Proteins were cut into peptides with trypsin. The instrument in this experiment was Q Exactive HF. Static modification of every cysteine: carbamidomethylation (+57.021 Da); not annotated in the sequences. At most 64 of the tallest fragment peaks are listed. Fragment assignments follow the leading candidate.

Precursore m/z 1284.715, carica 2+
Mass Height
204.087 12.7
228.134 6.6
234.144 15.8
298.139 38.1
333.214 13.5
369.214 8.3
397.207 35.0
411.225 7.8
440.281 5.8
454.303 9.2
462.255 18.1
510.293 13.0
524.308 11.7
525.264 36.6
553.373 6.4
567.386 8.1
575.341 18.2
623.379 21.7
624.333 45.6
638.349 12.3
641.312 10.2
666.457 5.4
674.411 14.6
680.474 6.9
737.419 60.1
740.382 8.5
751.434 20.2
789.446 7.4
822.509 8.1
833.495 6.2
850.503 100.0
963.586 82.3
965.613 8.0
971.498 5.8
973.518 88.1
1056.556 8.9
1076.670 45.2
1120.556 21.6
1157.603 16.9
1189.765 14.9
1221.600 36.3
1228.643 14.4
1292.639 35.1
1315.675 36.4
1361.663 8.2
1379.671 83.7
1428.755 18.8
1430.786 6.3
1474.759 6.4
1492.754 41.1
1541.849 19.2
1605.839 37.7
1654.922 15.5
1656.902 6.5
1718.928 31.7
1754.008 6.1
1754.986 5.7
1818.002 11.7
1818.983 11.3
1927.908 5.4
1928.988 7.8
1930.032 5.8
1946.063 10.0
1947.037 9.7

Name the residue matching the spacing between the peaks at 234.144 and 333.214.
Taking the difference yields 99.070, in agreement with valine (V), residue mass 99.068.

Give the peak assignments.
234.144 [y2 +SK]; 333.214 [y3 +V]; 462.255 [y4 +E]; 575.341 [y5 +L]; 674.411 [y6 +V]; 973.518 [y9 +PSD]; 1120.556 [y10 +M(ox)]; 1221.600 [y11 +T]; 1292.639 [y12 +A]; 1379.671 [y13 +S]; 1492.754 [y14 +L]; 1605.839 [y15 +L]; 1718.928 [y16 +I]; 1818.002 [y17 +V]; 1946.063 [y18 +Q]; 524.308 [b5]; 623.379 [b6 +V]; 751.434 [b7 +Q]; 850.503 [b8 +V]; 963.586 [b9 +I]; 1076.670 [b10 +L]; 1189.765 [b11 +L]; 1056.556 [y10-CH4SO]; 1157.603 [y11-CH4SO]; 1228.643 [y12-CH4SO]; 1315.675 [y13-CH4SO]; 1361.663 [y13-H2O]; 1428.755 [y14-CH4SO]; 1474.759 [y14-H2O]; 1541.849 [y15-CH4SO]; 1654.922 [y16-CH4SO]; 822.509 [a8]; 228.134 [int. VQ]; 298.139 [int. PAE]; 397.207 [int. PAEV]; 411.225 [int. LPAE]; 454.303 [int. QVIL]; 525.264 [int. PAEVQ]; 624.333 [int. PAEVQV]; 641.312 [int. PSDVLE]

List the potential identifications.
LLPAEVQVILLSATM(ox)PSDVLEVSK
Posterior probability: 99%
Not ruled out: -

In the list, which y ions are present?
y2, y3, y4, y5, y6, y9, y10, y11, y12, y13, y14, y15, y16, y17 and y18.

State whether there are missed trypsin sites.
Missed cleavages: none.

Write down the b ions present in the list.
b5, b6, b7, b8, b9, b10 and b11.

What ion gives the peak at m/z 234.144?
The peak at m/z 234.144 is the ion y2, which here means the last 2 residues (SK), charge 1+.